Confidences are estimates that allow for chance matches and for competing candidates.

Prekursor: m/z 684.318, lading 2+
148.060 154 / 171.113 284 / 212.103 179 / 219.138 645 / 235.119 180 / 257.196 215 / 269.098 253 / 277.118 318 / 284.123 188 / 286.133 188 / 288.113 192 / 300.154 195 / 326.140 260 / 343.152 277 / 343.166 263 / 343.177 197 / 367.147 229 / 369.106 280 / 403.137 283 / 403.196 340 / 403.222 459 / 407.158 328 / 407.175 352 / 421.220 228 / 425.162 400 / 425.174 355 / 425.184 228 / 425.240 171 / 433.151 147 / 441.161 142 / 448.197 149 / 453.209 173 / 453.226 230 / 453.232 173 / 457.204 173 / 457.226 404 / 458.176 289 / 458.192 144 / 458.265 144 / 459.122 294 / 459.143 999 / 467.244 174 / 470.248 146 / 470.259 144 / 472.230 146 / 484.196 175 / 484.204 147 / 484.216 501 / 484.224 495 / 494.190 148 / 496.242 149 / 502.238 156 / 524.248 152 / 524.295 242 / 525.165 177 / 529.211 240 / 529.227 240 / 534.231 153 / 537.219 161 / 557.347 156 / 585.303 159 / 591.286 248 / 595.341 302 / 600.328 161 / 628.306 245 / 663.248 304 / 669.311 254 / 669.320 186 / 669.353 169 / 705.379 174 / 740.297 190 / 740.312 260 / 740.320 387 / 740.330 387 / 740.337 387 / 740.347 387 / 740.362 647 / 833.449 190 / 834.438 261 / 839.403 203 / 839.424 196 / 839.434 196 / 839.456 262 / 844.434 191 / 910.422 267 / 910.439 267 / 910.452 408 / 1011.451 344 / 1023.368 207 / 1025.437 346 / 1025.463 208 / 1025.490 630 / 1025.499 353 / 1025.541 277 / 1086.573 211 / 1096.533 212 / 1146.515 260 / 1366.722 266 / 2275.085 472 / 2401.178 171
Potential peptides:
* NDLDAVALMHPDG (90%)
Formula: C57H90N16O21S
Theoretical neutral mass: 1366.6187 Da
Intensity explained: 13%
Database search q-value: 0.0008
From protein: Lysosomal acid glucosylceramidase (GBA1, P04062)
Taxon: Homo sapiens
Precursor neutral mass: 1366.621 Da
Order not fixed by the main ion series: N1-L3, L8-M9, P11-G13
Explained peaks:
| m/z | ion |
|---|---|
| 288.113 | y3+ |
| 326.140 | b3-NH3+ |
| 343.166 | b3+ |
| 407.175 | y4-H2O+ |
| 425.174 | y4+ |
| 441.161 | b4-NH3+ |
| 458.192 | b4+ |
| 529.227 | b5+ |
| 628.306 | b6+ |
| 669.311 | y6+ |
| 740.337 | y7+ |
| 839.403 | y8+ |
| 910.439 | y9+ |
| 1025.463 | y10+ |

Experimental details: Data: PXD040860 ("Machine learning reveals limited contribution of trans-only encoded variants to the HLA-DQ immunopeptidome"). Taxon: Homo sapiens. Recorded for this sample: run type: fraction series; strain: IHW09031; material: HLA-homozygous B lymphoblastoid cells; medium: RPMI with 15% fetal bovine serum and sodium pyruvate; extract: HLA-DQ-bound peptides (SPVL3 antibody affinity eluate); fraction: RP-HPLC fraction 21. Measurement was carried out with no protease digestion. The spectra were recorded on TripleTOF 5600.